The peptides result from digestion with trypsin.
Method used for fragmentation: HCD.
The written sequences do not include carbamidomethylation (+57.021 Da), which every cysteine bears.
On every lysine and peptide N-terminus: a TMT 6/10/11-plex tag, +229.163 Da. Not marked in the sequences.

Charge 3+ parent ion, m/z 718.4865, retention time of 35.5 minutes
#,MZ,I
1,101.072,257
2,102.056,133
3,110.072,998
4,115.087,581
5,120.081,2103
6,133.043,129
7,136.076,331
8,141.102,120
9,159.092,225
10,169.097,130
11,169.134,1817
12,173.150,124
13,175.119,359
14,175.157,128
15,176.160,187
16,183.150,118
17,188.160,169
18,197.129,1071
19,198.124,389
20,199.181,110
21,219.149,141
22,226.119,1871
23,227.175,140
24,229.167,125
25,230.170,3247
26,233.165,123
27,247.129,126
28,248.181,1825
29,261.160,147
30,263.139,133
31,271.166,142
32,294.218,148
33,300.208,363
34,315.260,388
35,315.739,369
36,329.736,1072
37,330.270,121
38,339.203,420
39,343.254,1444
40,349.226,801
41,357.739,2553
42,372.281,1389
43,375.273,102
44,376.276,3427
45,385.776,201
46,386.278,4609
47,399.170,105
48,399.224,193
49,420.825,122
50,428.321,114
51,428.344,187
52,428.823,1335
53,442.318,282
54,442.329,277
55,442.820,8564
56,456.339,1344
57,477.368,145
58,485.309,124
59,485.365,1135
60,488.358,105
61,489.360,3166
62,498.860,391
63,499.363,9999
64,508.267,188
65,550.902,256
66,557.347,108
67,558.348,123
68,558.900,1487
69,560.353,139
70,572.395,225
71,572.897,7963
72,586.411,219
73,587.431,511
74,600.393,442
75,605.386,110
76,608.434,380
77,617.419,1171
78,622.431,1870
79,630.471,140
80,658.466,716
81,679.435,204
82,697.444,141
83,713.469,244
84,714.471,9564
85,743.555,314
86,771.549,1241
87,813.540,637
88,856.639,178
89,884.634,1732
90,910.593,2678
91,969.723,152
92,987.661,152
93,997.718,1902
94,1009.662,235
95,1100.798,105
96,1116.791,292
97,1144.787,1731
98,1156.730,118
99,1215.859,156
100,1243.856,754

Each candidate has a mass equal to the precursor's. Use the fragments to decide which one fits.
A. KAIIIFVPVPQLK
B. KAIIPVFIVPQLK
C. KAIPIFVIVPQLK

Choose A, KAIIIFVPVPQLK.

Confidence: very strong, 99%
Peak identities: {"101.072": "immonium Q", "120.081": "immonium F", "169.134": "internal VP-CO", "197.129": "internal VP", "198.124": "internal PQ-CO", "199.181": "internal II-CO", "226.119": "internal PQ", "227.175": "internal II", "230.170": "intact tag", "233.165": "internal IF-CO", "261.160": "internal IF", "294.218": "b1++", "329.736": "b2++", "339.203": "internal PQL", "349.226": "y4-NH3++", "357.739": "y4++", "376.276": "y1", "386.278": "b3++", "442.820": "b4++", "489.360": "y2", "499.363": "b5++", "572.897": "b6++", "587.431": "b1", "600.393": "y3-NH3", "617.419": "y3", "622.431": "b7++", "630.471": "a2", "658.466": "b2", "697.444": "y4-NH3", "714.471": "y4", "743.555": "a3", "771.549": "b3", "813.540": "y5", "856.639": "a4", "884.634": "b4", "910.593": "y6", "969.723": "a5", "997.718": "b5", "1009.662": "y7", "1116.791": "a6", "1144.787": "b6", "1156.730": "y8", "1215.859": "a7", "1243.856": "b7"}